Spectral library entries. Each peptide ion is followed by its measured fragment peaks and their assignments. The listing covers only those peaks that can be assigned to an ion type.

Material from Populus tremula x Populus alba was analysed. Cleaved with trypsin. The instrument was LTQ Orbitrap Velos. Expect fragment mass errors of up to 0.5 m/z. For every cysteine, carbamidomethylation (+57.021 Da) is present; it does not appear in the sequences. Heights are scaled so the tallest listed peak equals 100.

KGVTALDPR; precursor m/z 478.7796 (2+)
186.1 14.40 "b2"
257.1 13.21 "a3"
272.2 6.09 "y2"
285.1 21.75 "b3"
386.2 10.97 "b4"
440.3 2.82 "b5-NH3"
469.9 100.00 "prec-H2O++"
571.4 15.93 "y5"
572.4 6.02 "y5 isotope"
667.5 3.61 "b7-H2O"
672.5 61.23 "y6"
673.5 18.90 "y6 isotope"
Certainty: highly likely, 95%